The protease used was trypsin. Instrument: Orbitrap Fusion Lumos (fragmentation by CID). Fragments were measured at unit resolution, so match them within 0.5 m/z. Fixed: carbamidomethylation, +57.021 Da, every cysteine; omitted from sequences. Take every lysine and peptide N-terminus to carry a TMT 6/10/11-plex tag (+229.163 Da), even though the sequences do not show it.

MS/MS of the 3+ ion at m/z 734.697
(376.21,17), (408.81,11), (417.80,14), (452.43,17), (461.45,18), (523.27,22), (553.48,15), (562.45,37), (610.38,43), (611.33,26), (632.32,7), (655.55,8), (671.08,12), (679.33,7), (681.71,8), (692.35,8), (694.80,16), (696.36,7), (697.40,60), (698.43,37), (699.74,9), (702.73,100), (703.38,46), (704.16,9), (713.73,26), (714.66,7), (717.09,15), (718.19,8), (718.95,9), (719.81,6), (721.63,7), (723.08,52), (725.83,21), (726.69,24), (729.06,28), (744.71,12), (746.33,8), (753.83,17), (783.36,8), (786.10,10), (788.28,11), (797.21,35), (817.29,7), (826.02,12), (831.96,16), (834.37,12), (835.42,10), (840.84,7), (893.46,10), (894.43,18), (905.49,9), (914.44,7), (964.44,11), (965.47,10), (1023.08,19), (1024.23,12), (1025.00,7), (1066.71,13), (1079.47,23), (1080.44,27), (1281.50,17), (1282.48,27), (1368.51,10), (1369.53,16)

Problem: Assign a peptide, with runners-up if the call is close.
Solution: SVSEGGFADSDSHSSFK (prob. 0.99)

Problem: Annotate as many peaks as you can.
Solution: 697.40 is y(4) | 610.38 is y(3) | 562.45 is y(8) 2+ | 797.21 is b(14) 2+ | 1079.47 is b(9) | 523.27 is y(2) | 461.45 is y(6) 2+ | 753.83 is b(13) 2+ | 1281.50 is b(11) | 376.21 is y(1) | 417.80 is y(5) 2+ | 834.37 is y(5) | 964.44 is b(8) | 786.10 is y(13) 2+ | 893.46 is b(7) | 1368.51 is b(12) | 655.55 is y(10) 2+ | 746.33 is b(6) | 817.29 is y(5)-NH3 | 679.33 is y(4)-H2O | 632.32 is b(4) | 840.84 is b(15) 2+

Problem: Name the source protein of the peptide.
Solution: Histone-lysine N-methyltransferase SETDB1 (SETDB1, Q15047), residues 989 to 1005.